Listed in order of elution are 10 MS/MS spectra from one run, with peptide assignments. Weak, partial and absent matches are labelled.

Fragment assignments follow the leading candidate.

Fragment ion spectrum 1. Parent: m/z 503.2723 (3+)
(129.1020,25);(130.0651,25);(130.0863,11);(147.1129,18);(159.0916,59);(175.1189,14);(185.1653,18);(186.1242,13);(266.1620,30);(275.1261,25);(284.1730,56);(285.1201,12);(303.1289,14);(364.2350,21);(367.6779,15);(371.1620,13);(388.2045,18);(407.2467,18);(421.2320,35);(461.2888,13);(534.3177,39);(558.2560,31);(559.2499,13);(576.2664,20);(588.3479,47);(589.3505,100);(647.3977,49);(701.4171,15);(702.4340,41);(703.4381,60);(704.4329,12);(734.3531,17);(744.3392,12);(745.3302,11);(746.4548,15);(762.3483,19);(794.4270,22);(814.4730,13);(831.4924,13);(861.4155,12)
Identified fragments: {"147.1129": "y1+ +K", "284.1730": "y2+ +H", "421.2320": "y3+ +H", "534.3177": "y4+ +L", "647.3977": "y5+ +I", "576.2664": "b5+", "762.3483": "b6+ +W", "861.4155": "b7+ +V", "129.1020": "y1-H2O+", "130.0863": "y1-NH3+", "266.1620": "y2-H2O+", "371.1620": "b3-NH3+", "558.2560": "b5-H2O+", "744.3392": "b6-H2O+", "734.3531": "a6+", "364.2350": "internal-ILH", "159.0916": "Imm-W"}
Ranked matches:
1. DSK(cam)STWVILHHK (more likely than not)

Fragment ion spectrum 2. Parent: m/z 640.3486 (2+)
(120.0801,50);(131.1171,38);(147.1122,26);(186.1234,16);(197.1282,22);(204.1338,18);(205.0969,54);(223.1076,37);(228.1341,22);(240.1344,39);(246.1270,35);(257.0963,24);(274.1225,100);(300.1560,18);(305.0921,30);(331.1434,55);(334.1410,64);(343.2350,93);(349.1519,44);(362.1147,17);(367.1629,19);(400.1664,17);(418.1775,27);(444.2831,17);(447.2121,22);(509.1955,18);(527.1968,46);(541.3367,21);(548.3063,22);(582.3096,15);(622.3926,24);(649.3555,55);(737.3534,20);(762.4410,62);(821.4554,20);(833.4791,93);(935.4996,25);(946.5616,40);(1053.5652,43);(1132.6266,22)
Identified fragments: {"204.1338": "y1+ +K(cam)", "548.3063": "y4+ +KES", "649.3555": "y5+ +T", "762.4410": "y6+ +L", "833.4791": "y7+ +A", "946.5616": "y8+ +L", "1132.6266": "y10+ +GE", "205.0969": "b2+ +FG", "334.1410": "b3+ +E", "186.1234": "y1-H2O+", "300.1560": "internal-GEL", "343.2350": "internal-LTK", "120.0801": "Imm-F"}
Ranked matches:
1. FGELALTKESK(cam) (about even)
2. FGELALTK(cam)ESK (less likely)

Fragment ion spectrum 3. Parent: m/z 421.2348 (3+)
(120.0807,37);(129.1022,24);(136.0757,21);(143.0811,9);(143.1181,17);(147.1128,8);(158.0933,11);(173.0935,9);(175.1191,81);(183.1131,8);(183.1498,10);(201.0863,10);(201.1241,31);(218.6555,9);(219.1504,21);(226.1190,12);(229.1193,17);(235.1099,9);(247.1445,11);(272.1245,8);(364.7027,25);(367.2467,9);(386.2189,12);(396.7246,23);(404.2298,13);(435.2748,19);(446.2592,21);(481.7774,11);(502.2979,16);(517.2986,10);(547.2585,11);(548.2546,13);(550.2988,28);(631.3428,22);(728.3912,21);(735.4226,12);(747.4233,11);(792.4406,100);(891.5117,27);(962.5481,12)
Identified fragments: {"175.1191": "y1+ +R", "435.2748": "y3+ +LF", "550.2988": "y4+ +D", "735.4226": "y5+ +K(cam)", "792.4406": "y6+ +G", "396.7246": "y6++", "891.5117": "y7+ +V", "446.2592": "y7++", "962.5481": "y8+ +A", "481.7774": "y8++", "517.2986": "y9++ +A", "229.1193": "b2+ +VE", "158.0933": "y1-NH3+", "201.1241": "a2+", "143.0811": "internal-AA", "173.0935": "internal-EA-CO", "201.0863": "internal-EA", "272.1245": "internal-EAA", "120.0807": "Imm-F"}
Ranked matches:
1. VEAAVGK(cam)DLFR (more likely than not)

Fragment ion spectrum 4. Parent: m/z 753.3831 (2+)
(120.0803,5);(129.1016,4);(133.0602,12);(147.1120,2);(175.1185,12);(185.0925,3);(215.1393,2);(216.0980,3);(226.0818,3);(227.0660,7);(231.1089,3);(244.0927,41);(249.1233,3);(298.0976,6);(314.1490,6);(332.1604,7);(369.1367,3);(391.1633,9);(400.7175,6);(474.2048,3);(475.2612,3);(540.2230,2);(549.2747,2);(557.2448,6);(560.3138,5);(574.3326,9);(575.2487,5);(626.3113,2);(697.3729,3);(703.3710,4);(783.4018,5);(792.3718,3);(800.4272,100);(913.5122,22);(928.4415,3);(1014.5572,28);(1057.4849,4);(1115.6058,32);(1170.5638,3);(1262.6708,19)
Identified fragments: {"175.1185": "y1+ +R", "475.2612": "y3+ +K(cam)D", "574.3326": "y4+ +V", "703.3710": "y5+ +E", "800.4272": "y6+ +P", "400.7175": "y6++", "913.5122": "y7+ +L", "1014.5572": "y8+ +T", "1115.6058": "y9+ +T", "1262.6708": "y10+ +F", "244.0927": "b2+ +DQ", "391.1633": "b3+ +F", "783.4018": "y6-NH3+", "226.0818": "b2-H2O+", "227.0660": "b2-NH3+", "474.2048": "b4-H2O+", "575.2487": "b5-H2O+", "216.0980": "a2+", "215.1393": "internal-TL", "249.1233": "internal-FT", "626.3113": "internal-PEVK(cam)D", "120.0803": "Imm-F"}
Ranked matches:
1. DQFTTLPEVK(cam)DR (more likely than not)

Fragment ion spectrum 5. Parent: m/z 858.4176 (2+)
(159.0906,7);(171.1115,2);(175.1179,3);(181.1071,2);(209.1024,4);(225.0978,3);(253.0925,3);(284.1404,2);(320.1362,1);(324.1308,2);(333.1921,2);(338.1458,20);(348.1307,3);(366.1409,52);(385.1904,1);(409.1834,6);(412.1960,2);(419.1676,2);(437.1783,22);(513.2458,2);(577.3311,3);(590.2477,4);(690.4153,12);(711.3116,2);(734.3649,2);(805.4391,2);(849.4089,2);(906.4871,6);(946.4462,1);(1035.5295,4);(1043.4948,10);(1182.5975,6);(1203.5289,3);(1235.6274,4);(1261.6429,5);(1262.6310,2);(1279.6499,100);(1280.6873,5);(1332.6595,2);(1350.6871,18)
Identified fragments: {"175.1179": "y1+ +R", "577.3311": "y5+", "690.4153": "y6+ +I", "805.4391": "y7+ +D", "906.4871": "y8+ +T", "1035.5295": "y9+ +E", "1182.5975": "y10+ +F", "1279.6499": "y11+ +P", "1350.6871": "y12+ +A", "1261.6429": "y11-H2O+", "1262.6310": "y11-NH3+", "849.4089": "precursor-H2O++", "181.1071": "internal-HA-CO", "209.1024": "internal-HA", "590.2477": "internal-PFETD"}
Ranked matches:
1. (carb)-ANHAPFETDISTLTR (highly likely)

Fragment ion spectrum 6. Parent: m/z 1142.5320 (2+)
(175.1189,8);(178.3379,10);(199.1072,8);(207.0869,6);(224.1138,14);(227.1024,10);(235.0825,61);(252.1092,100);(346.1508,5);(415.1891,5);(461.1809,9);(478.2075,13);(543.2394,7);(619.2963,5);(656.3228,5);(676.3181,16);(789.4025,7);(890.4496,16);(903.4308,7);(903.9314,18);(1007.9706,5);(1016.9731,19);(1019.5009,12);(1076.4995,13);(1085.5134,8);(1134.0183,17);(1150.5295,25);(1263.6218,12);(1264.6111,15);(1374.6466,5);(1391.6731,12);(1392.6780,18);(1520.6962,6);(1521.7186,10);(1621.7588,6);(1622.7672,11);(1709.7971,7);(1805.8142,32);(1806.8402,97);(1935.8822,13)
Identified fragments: {"175.1189": "y1+ +R", "619.2963": "y5+", "676.3181": "y6+ +G", "789.4025": "y7+ +L", "890.4496": "y8+ +T", "1019.5009": "y9+ +E", "1150.5295": "y10+ +M", "1263.6218": "y11+ +I", "1391.6731": "y12+ +Q", "1520.6962": "y13+ +E", "1621.7588": "y14+ +T", "903.4308": "y16++ +PS", "252.1092": "b2+ +NH", "478.2075": "b4+ +PE", "1374.6466": "y12-NH3+", "1007.9706": "y18-NH3++", "1076.4995": "y19-NH3++", "235.0825": "b2-NH3+", "461.1809": "b4-NH3+", "224.1138": "a2+", "199.1072": "internal-PE-CO", "227.1024": "internal-PE", "543.2394": "internal-PSTEQ", "656.3228": "internal-PSTEQI", "903.9314": "y16++ iso1", "1392.6780": "y12+ iso1", "1622.7672": "y14+ iso1"}
Ranked matches:
1. NHPEPSTEQIMETLGGNLC(cam)R with an M+1 precursor (highly likely)
2. NHPEPSTEQ(deam)IMETLGGNLC(cam)R (less likely)

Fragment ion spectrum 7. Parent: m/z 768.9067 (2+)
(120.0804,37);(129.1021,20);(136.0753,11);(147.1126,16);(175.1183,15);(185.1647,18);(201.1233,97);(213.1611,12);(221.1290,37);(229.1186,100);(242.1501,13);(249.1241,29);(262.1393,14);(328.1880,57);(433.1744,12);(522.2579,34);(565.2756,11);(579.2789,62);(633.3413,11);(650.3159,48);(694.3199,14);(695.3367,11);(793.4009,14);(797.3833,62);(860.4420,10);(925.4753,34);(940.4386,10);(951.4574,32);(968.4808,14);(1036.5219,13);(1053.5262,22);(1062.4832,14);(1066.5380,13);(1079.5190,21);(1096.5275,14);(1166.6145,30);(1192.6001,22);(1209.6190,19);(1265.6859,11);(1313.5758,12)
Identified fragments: {"147.1126": "y1+ +K", "262.1393": "y2+ +D", "522.2579": "y4+ +PY", "579.2789": "y5+ +G", "650.3159": "y6+ +A", "797.3833": "y7+ +F", "968.4808": "y8+ +K(carb)", "1096.5275": "y9+ +Q", "1209.6190": "y10+ +L", "229.1186": "b2+ +DI", "328.1880": "b3+ +V", "129.1021": "y1-H2O+", "951.4574": "y8-NH3+", "1079.5190": "y9-NH3+", "1192.6001": "y10-NH3+", "201.1233": "a2+", "185.1647": "internal-IV-CO", "213.1611": "internal-IV", "242.1501": "internal-LQ", "433.1744": "internal-GPYD", "120.0804": "Imm-F", "136.0753": "Imm-Y"}
Ranked matches:
1. DIVLQK(carb)FAGPYDK (highly likely)

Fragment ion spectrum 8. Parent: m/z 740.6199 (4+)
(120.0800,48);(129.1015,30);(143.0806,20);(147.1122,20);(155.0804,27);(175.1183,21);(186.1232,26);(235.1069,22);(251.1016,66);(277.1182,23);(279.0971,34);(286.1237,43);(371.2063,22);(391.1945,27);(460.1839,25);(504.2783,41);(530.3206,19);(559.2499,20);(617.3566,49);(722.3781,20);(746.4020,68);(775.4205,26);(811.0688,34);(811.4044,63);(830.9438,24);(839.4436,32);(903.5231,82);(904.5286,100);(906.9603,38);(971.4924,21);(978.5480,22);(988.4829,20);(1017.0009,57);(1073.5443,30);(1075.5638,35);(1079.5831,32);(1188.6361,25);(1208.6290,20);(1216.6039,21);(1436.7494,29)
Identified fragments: {"147.1122": "y1+ +K", "906.9603": "y17++", "988.4829": "y18++ +Y", "1017.0009": "y19++ +G", "1073.5443": "y20++ +I", "811.0688": "y23+++ +PGM", "143.0806": "b2+ +AA", "129.1015": "y1-H2O+", "186.1232": "y2-H2O+", "811.4044": "y23+++ iso1"}
Ranked matches:
1. AALDGTPGMIGYGMAK(cam)GAVHQLC(cam)QSLAGK (less likely)
2. AALDGTPGMIGYGMAKGAVH(cam)QLC(cam)QSLAGK (less likely)

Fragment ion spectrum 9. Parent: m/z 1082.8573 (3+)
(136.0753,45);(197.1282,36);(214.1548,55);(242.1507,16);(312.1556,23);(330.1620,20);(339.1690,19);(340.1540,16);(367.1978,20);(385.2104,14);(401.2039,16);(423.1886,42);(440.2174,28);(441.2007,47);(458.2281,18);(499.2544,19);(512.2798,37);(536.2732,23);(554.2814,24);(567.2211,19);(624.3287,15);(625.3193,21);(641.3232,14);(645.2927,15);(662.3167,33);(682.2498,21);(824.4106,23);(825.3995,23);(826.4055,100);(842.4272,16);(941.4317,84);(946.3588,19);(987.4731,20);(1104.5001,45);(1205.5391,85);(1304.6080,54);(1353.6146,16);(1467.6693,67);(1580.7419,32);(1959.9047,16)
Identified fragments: {"512.2798": "y4+", "641.3232": "y5+ +E", "826.4055": "y7+ +GQ", "941.4317": "y8+ +N(deam)", "1104.5001": "y9+ +Y", "1205.5391": "y10+ +T", "1304.6080": "y11+ +V", "1467.6693": "y12+ +Y", "1580.7419": "y13+ +L", "242.1507": "b2+ +QI", "458.2281": "b4+ +DT", "842.4272": "b8+", "312.1556": "y5-H2O++", "339.1690": "b3-H2O+", "340.1540": "b3-NH3+", "440.2174": "b4-H2O+", "441.2007": "b4-NH3+", "554.2814": "b5-NH3+", "624.3287": "b6-H2O+", "625.3193": "b6-NH3+", "824.4106": "b8-H2O+", "825.3995": "b8-NH3+", "987.4731": "b9-H2O+", "214.1548": "a2+", "385.2104": "internal-LAAE", "401.2039": "internal-DTLA", "662.3167": "internal-PSVTNY", "136.0753": "Imm-Y"}
Ranked matches:
1. QIDTLAAEYPSVTNYLYVTYN(deam)GQEHDIK (highly likely)

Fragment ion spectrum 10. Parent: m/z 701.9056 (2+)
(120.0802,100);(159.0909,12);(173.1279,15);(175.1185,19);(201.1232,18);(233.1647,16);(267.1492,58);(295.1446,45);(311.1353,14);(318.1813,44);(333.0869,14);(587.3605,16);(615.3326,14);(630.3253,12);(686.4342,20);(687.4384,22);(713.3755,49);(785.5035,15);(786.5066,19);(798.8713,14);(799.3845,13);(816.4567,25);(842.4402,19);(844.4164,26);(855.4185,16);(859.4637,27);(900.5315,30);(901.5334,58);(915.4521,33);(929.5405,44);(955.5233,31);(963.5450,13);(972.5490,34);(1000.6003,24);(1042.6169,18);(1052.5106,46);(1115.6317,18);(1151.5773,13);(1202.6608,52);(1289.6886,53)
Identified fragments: {"175.1185": "y1+ +R", "859.4637": "y7+", "972.5490": "y8+ +I", "318.1813": "b3+ +GLF", "842.4402": "y7-NH3+", "955.5233": "y8-NH3+", "120.0802": "Imm-F"}
Ranked matches:
1. GLFIIDDK(cam)GVLR (less likely)

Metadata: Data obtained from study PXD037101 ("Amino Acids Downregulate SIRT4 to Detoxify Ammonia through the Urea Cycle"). Sample source (organism): Mus musculus. Recorded for this sample: material: liver; extract: carbamyl-lysine peptide immunoenrichment. The digest was prepared with trypsin. Fragmentation was carried out by HCD, with Orbitrap Fusion Lumos as the instrument.